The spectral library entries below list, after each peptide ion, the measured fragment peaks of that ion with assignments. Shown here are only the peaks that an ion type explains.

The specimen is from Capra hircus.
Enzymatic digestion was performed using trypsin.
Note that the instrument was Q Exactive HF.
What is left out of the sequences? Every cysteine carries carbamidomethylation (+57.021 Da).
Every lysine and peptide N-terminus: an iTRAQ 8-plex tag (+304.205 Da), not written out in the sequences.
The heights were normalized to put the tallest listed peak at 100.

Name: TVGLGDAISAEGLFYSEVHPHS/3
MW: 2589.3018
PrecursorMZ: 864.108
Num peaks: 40
102.055 14 imm(E)
110.071 50 imm(H)
131.082 10 internal SA-CO
136.076 23 imm(Y)
143.119 7 internal GL-CO
159.076 24 internal SA
171.114 5 internal GL
173.092 6 internal AE-CO
173.129 6 internal IS-CO
183.113 11 internal IS-H2O
187.072 14 internal DA
201.087 11 internal AE
201.124 8 internal IS
225.098 7 y2-H2O
235.120 47 internal HP
243.108 30 y2
251.102 5 internal YS
283.145 9 internal FY-CO
311.136 7 internal FY
322.151 15 y3-H2O
340.162 42 y3
343.163 9 internal GLGD
406.255 30 b1
453.211 5 internal SEVH
459.209 25 y4-H2O
477.223 8 y4
487.318 8 b2-H2O
505.326 27 b2
562.344 45 b3
675.441 23 b4
732.458 10 b5
792.365 13 y7
847.480 85 b6
890.520 7 a7
918.517 100 b7
955.434 14 y8
1031.594 23 b8
1100.631 9 b9-H2O
1102.492 7 y9
1375.749 7 b12
Chance of being right: 0.99

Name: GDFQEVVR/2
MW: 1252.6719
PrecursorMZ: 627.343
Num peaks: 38
101.071 11 imm(Q)
102.055 10 imm(E)
112.087 9 imm(R-NH3)
158.093 14 y1-NH3
171.149 4 internal VV-CO
175.119 87 y1
199.144 5 internal VV
229.119 4 internal EV
257.161 17 y2-NH3
258.108 11 internal QE
274.187 10 y2
276.135 15 internal FQ
356.231 5 y3-NH3
357.174 5 internal QEV
362.230 17 b1
373.256 26 y3
391.162 3 internal DFQ
405.176 15 internal FQE
477.257 63 b2
485.270 3 y4-NH3
502.301 10 y4
504.244 4 internal FQEV
520.204 3 internal DFQE
596.334 6 a3
613.337 5 y5-NH3
624.325 21 b3
630.358 8 y5
724.390 4 a4
752.384 30 b4
760.398 3 y6-NH3
777.426 100 y6
853.431 12 a5
875.426 6 y7-NH3
881.426 52 b5
892.451 11 y7
952.507 5 a6
980.494 12 b6
1079.567 2 b7
Chance of being right: 0.99

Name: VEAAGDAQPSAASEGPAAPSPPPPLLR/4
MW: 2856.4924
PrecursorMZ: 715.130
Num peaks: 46
101.071 19 imm(Q)
141.102 11 internal PA-CO
155.082 8 internal GP
157.097 24 internal PS-CO
159.077 9 internal SA
167.082 28 internal PS-H2O
167.118 6 internal PP-CO
169.097 17 internal PA
175.119 17 y1
185.092 23 internal PS
187.072 6 internal DA
195.113 9 internal PP
200.103 10 internal AQ
226.119 13 internal QP
238.118 21 internal PSA-H2O
240.134 8 internal PAA
244.093 14 internal AGD
256.128 21 internal PSA
274.105 6 internal SEG
298.200 22 y5^2
315.131 10 internal DAQ
346.726 32 y6^2
376.282 6 a1
395.252 64 y7^2
404.277 48 b1
498.340 15 y4
505.323 6 a2
533.319 48 b2
578.362 9 y5-NH3
595.393 46 y5
604.357 60 b3
615.384 9 internal PPPPLL
675.402 31 b4
692.447 56 y6
732.417 11 b5
772.467 14 y7-NH3
789.498 59 y7
847.443 75 b6
876.530 21 y8
918.478 34 b7
955.580 9 y9-H2O
973.583 100 y9
1044.620 11 y10
1046.534 50 b8
1212.695 6 y12
1269.734 10 y13
Chance of being right: 0.99